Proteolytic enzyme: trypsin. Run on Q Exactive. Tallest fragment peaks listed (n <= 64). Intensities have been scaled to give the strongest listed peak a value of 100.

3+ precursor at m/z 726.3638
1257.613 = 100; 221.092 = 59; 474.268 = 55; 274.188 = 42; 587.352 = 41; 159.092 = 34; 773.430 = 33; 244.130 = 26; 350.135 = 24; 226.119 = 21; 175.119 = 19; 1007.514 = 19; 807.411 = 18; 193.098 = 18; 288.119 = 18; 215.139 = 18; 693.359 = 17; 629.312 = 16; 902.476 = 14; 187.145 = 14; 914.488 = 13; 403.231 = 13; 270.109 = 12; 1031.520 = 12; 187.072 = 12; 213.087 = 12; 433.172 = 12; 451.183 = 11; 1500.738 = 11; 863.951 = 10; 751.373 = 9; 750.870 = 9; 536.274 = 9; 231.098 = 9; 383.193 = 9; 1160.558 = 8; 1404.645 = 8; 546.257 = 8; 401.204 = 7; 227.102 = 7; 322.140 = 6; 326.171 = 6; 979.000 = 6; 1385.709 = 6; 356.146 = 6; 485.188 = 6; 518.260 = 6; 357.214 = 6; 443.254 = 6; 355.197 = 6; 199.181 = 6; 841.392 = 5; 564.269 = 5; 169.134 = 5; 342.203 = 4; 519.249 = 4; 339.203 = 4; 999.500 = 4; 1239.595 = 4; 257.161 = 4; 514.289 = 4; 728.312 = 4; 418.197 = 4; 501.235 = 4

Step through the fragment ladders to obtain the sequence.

The 3+ precursor at m/z 726.3638 corresponds to a neutral mass of 2176.070 Da.

y ions: C-terminus first, starting mass water plus a proton (19.018):
y1 175.119: +156.101 = R
y2 274.188: +99.069 = V
y3 403.231: +129.043 = E
y4 474.268: +71.037 = A
y5 587.352: +113.084 = L/I
y6 773.430: +186.078 = W
y7 902.476: +129.046 = E
y8 1031.520: +129.044 = E
y9 1160.558: +129.038 = E
y10 1257.613: +97.055 = P
y11 1385.709: +128.096 = K
y12 1500.738: +115.029 = D
Last y -> MH+ (whole peptide): 676.34 = an unresolved gap

b series, read from the N-terminus, beginning at a proton (1.007):
b2 221.092: +220.085 = a gap consistent with G + Y
b3 350.135: +129.043 = E
b4 451.183: +101.048 = T
b5 564.269: +113.086 = L/I
b(n) 1404.645: +840.376 = an unresolved gap

Given the precursor mass, the b ion at 564.269 and the y ion at 1500.738 break bonds that are 113.08 apart: L/I

What the steps support is [220.085]ETLLDKPEEEWLAEVR; they leave the rest open. Read L as L or I.

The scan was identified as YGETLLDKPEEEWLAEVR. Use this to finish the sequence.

- YG: calculated 220.085, observed 220.085
Whole peptide: calculated 2176.069 Da, measured 2176.070.

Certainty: very strong
What each peak is: W immonium = 159.092, y1 = 175.119, internal GE = 187.072, internal TL-CO = 187.145, a2 = 193.098, internal ET-H2O = 213.087, internal TL = 215.139, b2 = 221.092, internal PE = 227.102, internal ET = 231.098, internal DK = 244.130, y2-NH3 = 257.161, internal GET-H2O = 270.109, y2 = 274.188, internal GET = 288.119, a3 = 322.140, internal LLD = 342.203, b3 = 350.135, internal KPE = 355.197, internal PEE = 356.146, internal LDK = 357.214, internal GETL = 401.204, y3 = 403.231, b4-H2O = 433.172, internal TLLD = 443.254, b4 = 451.183, y4 = 474.268, internal PEEE = 485.188, a5 = 536.274, b5-H2O = 546.257, b5 = 564.269, y5 = 587.352, y10++ = 629.312, y11++ = 693.359, y12++ = 750.870, y12++ 13C = 751.373, y6 = 773.430, y13++ = 807.411, y14++ = 863.951, y7 = 902.476, y15++ = 914.488, y16++ = 979.000, y17++ = 1007.514, y8 = 1031.520, y9 = 1160.558, y10-H2O = 1239.595, y10 = 1257.613, y11 = 1385.709, b12 = 1404.645, y12 = 1500.738